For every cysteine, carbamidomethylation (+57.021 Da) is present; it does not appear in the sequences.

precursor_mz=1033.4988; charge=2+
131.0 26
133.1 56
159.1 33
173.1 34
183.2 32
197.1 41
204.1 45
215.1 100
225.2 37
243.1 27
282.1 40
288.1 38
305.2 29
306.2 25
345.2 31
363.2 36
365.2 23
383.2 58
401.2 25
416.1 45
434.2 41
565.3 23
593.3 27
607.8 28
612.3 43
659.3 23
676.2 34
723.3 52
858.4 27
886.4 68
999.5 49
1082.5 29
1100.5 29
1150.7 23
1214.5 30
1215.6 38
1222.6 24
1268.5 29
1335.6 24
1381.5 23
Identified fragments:
  133.1 y_1+
  204.1 y_2+
  215.1 a_2+
  225.2 b_2-H2O+
  243.1 b_2+
  282.1 b_3-H2O+
  305.2 y_3+
  383.2 b_4-H2O+
  401.2 b_4+
  593.3 b_6-H2O+
  1268.5 b_11-H2O+
  1381.5 b_12-H2O+
Top candidate: EIGTPIIM(+15.99)HDYLTGGFTAN
Match confidence: 90%
PTMs: oxidation on M8
Elemental formula: C92H140N22O30S
Precursor error: +0.2 ppm
Matched intensity: 34%
Cleavages seen: 5 of 18
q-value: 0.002
Order not shown by the fragments: E1-I2, G3-T4, P5-F16

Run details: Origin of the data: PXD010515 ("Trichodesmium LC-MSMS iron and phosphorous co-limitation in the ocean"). The material is from Trichodesmium erythraeum IMS101. The sample: strain: IMS101. The enzyme used for digestion was trypsin. Acquisition instrument: Orbitrap Fusion. Fragment masses are of low resolution, good to about 0.5 m/z.